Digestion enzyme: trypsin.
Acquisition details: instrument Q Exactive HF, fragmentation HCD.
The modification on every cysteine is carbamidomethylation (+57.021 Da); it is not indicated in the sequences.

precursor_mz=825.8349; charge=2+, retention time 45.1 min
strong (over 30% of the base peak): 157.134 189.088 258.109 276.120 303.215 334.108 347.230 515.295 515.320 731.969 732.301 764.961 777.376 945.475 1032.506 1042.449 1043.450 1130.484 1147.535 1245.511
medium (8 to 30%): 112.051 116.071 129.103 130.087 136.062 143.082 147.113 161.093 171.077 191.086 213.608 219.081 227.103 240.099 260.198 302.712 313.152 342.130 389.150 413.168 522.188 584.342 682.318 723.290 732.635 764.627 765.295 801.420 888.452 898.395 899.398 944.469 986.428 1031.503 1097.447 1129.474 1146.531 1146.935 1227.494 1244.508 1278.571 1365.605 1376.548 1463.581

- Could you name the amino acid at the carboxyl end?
  Lysine (K)

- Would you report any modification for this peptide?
  Yes, it is modified: phosphorylation on S11.

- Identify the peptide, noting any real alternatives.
  STSMDSGSSES[+79.9663]PASLK
Match confidence: secure, 99%

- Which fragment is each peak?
  129.103 y1-H2O | 130.087 y1-NH3 | 147.113 y1 | 161.093 a2 | 171.077 b2-H2O | 189.088 b2 | 258.109 b3-H2O | 260.198 y2 | 276.120 b3 | 334.108 int(SMD) | 347.230 y3 | 389.150 b4-H2O | 515.320 y5 | 522.188 b5 | 584.342 y6-H3PO4 | 682.318 y6 | 898.395 y8 | 944.469 y10-H3PO4 | 1031.503 y11-H3PO4 | 1042.449 y10 | 1043.450 y10 iso1 | 1129.474 y11 | 1146.531 y12-H3PO4 | 1244.508 y12